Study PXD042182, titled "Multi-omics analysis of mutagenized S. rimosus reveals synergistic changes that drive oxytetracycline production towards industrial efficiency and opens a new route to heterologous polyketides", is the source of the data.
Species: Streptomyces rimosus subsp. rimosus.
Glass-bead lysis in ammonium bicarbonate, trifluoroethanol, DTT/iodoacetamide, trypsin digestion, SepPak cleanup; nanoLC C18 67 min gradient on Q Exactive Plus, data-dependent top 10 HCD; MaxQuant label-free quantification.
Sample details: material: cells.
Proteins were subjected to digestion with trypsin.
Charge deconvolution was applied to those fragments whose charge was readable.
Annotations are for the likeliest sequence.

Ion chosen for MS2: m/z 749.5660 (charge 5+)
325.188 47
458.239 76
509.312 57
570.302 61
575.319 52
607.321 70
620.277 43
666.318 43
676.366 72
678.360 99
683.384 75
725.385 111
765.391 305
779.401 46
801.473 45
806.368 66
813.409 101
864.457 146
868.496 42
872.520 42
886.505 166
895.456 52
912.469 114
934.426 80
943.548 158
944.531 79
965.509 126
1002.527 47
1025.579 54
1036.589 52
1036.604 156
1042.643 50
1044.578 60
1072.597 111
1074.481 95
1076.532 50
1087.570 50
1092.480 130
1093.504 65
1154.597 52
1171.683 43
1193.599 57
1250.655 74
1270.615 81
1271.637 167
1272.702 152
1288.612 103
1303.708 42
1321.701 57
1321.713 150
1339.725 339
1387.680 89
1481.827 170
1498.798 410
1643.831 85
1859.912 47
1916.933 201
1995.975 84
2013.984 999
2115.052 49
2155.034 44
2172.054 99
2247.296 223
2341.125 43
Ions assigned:
570.302 y5
620.277 b6
683.384 y6
806.368 b7
813.409 y14-18^2
934.426 b8
1074.481 b10-18
1087.570 y9
1092.480 b10
1250.655 y10
1270.615 b12-18
1288.612 b12
1321.701 y11
1387.680 b13
1643.831 y14
1995.975 y18-17
Proposed peptide: DGNPVHWQTGPVVWGTPGTNGQHAYYQLLHQGTK
Probability: 90%
Other possibilities: nothing close
Mass error: -2.5 ppm | Bond coverage: 12 of 33 | Protein: Glucose-6-phosphate isomerase (pgi, A0ABY3Z9F7) | Protein positions: 367-400 | Protein's organism: Streptomyces rimosus